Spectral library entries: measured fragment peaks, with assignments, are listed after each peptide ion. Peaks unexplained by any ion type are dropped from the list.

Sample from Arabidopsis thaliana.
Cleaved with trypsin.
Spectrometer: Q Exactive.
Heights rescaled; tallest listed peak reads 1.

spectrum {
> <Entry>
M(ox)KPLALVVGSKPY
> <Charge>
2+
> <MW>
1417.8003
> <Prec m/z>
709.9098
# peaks
m/z 1143.682 (1.00) y11
m/z 1140.686 (0.16) b11
m/z 1012.592 (0.11) b10
m/z 933.547 (0.10) y9
m/z 868.538 (0.10) b8
m/z 862.510 (0.09) y8
m/z 804.538 (0.06) b8-CH4SO
m/z 769.469 (0.13) b7
m/z 749.420 (0.10) y7
m/z 705.467 (0.05) b7-CH4SO
m/z 670.397 (0.08) b6
m/z 650.350 (0.13) y6
m/z 593.405 (0.19) PLALVV internal
m/z 572.346 (0.05) y11 2+
m/z 494.335 (0.28) PLALV internal
}
Conf.: near certain

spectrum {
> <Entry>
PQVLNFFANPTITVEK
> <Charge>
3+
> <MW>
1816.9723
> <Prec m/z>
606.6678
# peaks
m/z 972.540 (0.34) y9
m/z 901.499 (0.32) y8
m/z 846.456 (0.14) b7
m/z 829.434 (0.08) b7-NH3
m/z 787.458 (1.00) y7
m/z 769.449 (0.13) y7-H2O
m/z 699.384 (0.90) b6
m/z 690.408 (0.23) y6
m/z 682.360 (0.24) b6-NH3
m/z 671.393 (0.15) a6
m/z 641.356 (0.05) PTITVE internal
m/z 589.361 (0.17) y5
m/z 552.317 (0.42) b5
m/z 535.289 (0.14) b5-NH3
m/z 476.277 (0.23) y4
m/z 438.281 (0.13) b4
m/z 394.236 (0.35) y7 2+
m/z 325.192 (0.21) b3
}
Conf.: near certain